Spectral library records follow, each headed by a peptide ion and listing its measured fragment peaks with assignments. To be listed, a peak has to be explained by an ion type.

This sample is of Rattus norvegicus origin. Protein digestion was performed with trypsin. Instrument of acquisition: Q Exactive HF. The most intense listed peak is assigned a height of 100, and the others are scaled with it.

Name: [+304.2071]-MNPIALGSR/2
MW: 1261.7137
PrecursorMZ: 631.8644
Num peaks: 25
112.09 3 Imm-R-17
158.09 4 y1-17
175.12 13 y1
245.12 2 y2-17
302.15 3 y3-17
305.21 8 whole tag
319.17 2 y3
408.26 2 a1
415.23 4 y4-17
432.26 2 y4
436.25 6 b1
486.27 2 y5-17
503.29 4 y5
550.30 18 b2
622.86 2 precursor-18^2+
647.35 4 b3
696.40 3 y7-17
713.43 13 y7
732.44 6 a4
760.43 5 b4
810.45 3 y8-17
827.47 10 y8
831.47 9 b5
944.56 2 b6
1262.72 100 precursor
Confidence in the match: 99%

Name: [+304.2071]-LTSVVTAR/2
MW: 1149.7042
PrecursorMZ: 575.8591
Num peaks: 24
112.09 1 Imm-R-17
158.09 3 y1-17
175.12 14 y1
229.13 2 y2-17
246.16 2 y2
305.21 3 whole tag
330.18 3 y3-17
347.20 1 y3
390.30 2 a1
418.30 5 b1
429.24 1 y4-17
446.27 1 y4
519.35 2 b2
588.37 2 b3-18
606.38 8 b3
632.37 3 y6
677.45 2 a4
687.44 2 b4-18
705.45 13 b4
733.42 8 y7
804.51 7 b5
887.55 2 b6-18
905.56 3 b6
1150.71 100 precursor
Confidence in the match: 99%

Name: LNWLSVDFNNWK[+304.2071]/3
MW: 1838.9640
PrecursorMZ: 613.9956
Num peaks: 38
120.08 32 Imm-F
159.09 90 Imm-W
159.11 10 int SV-28
183.11 11 int LS-18
187.11 5 int SV
200.14 4 a2
201.12 3 int LS
211.11 9 b2-17
228.13 28 b2
229.09 3 int NN
235.11 10 int DF-28
262.12 4 int FN
263.10 4 int DF
272.18 11 int WL-28
273.13 11 int NW-28
300.17 5 int WL
301.13 8 int NW
302.13 10 int SVD
305.21 6 whole tag
369.19 9 int WLS-18
377.15 3 int DFN
386.22 2 a3
387.20 4 int WLS
396.20 2 b3-18
397.19 6 b3-17
414.21 27 b3
451.32 100 y1
527.30 3 b4
620.37 13 y2-17
637.40 31 y2
734.42 12 y3-17
751.44 12 y3
848.46 10 y4-17
865.48 5 y4
995.53 4 y5-17
1110.55 7 y6-17
1127.58 2 y6
1296.65 4 y8-17
Confidence in the match: 99%

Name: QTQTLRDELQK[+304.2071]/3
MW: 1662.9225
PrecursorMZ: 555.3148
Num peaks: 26
202.12 11 a2
212.10 32 b2-18
213.09 14 b2-17
230.11 12 b2
305.21 23 whole tag
451.32 100 y1
486.27 11 int TLRD
562.35 59 y2-17
579.38 51 y2
692.46 11 y3
825.42 13 b7-18
826.41 20 b7-17
954.46 20 b8-18
955.45 76 b8-17
972.48 10 b8
1067.55 9 b9-18
1068.53 16 b9-17
1092.63 17 y6
1195.61 9 b10-18
1205.72 28 y7
1213.62 9 b10
1289.74 11 y8-17
1306.77 72 y8
1417.80 23 y9-17
1434.82 70 y9
1535.87 35 y10
Confidence in the match: 99%